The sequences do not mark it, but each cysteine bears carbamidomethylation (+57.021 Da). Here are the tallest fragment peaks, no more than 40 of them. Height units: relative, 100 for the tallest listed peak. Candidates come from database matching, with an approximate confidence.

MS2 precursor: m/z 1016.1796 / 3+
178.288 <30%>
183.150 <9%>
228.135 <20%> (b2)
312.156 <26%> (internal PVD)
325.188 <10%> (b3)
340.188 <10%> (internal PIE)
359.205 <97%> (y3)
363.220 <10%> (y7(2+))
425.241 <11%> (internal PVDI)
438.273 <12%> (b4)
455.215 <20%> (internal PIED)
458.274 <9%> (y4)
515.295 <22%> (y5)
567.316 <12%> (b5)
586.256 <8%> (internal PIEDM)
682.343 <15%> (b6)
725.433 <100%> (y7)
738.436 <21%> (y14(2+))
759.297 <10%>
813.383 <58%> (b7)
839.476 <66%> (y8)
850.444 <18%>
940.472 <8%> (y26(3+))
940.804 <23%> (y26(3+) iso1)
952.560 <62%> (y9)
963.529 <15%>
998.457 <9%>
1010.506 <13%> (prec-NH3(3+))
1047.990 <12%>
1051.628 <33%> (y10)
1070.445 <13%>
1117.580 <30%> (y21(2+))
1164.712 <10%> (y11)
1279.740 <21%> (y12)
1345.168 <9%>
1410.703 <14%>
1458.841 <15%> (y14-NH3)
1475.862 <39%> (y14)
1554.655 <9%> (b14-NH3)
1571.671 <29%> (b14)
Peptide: INPIEDMPYD(-h2o)ENGTPVDIVLNPLGVPSR
Probability correct: 0.35
Close rivals: INPIEDMPYDENGT(-h2o)PVDIVLNPLGVPSR (prob. 0.25); INPIEDMPYDE(-h2o)NGTPVDIVLNPLGVPSR (prob. 0.25)
Protein's organism: Escherichia coli

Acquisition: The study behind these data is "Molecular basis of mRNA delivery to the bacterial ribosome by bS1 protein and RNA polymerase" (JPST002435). Sample from Escherichia coli. Cleaved with trypsin. MS/MS on Orbitrap Fusion Lumos, fragmentation by HCD.